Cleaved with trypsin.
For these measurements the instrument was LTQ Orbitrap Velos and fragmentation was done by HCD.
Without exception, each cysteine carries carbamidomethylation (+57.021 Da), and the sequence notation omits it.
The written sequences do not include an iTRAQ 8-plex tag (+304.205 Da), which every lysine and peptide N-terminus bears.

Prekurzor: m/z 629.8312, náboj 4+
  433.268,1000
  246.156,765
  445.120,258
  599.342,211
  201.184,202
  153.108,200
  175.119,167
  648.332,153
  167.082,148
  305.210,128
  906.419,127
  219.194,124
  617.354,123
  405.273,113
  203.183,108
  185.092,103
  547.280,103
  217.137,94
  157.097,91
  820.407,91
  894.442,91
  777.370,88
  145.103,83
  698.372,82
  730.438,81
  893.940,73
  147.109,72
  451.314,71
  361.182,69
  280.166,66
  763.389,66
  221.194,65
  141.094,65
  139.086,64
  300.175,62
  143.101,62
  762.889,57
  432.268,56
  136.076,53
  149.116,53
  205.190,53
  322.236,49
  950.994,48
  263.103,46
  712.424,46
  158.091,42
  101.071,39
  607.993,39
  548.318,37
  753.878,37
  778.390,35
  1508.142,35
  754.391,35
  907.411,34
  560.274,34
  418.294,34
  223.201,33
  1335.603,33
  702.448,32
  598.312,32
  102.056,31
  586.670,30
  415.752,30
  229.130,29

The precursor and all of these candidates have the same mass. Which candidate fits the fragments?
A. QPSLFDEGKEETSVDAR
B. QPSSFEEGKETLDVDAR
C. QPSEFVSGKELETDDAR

Which one? A, QPSLFDEGKEETSVDAR.

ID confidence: 99%
Ions assigned:
| m/z | ion |
|---|---|
| 101.071 | immonium Q |
| 102.056 | immonium E |
| 157.097 | internal-PS-28 |
| 158.091 | y(1)-17 |
| 167.082 | internal-PS-18 |
| 175.119 | y(1) |
| 185.092 | internal-PS |
| 229.130 | y(2)-17 |
| 246.156 | y(2) |
| 263.103 | internal-FD |
| 305.210 | intact tag |
| 361.182 | y(3) |
| 405.273 | a(1) |
| 433.268 | b(1) |
| 547.280 | y(5) |
| 560.274 | internal-PSLFD |
| 599.342 | b(3)-18 |
| 617.354 | b(3) |
| 648.332 | y(6) |
| 698.372 | y(10)(2+) |
| 702.448 | a(4) |
| 712.424 | b(4)-18 |
| 730.438 | b(4) |
| 753.878 | y(11)-18(2+) |
| 754.391 | y(11)-18(2+) iso1 |
| 762.889 | y(11)(2+) |
| 763.389 | y(11)(2+) iso1 |
| 777.370 | y(7) |
| 820.407 | y(12)(2+) |
| 893.940 | y(13)(2+) |
| 894.442 | y(13)(2+) iso1 |
| 906.419 | y(8) |
| 907.411 | y(8) iso1 |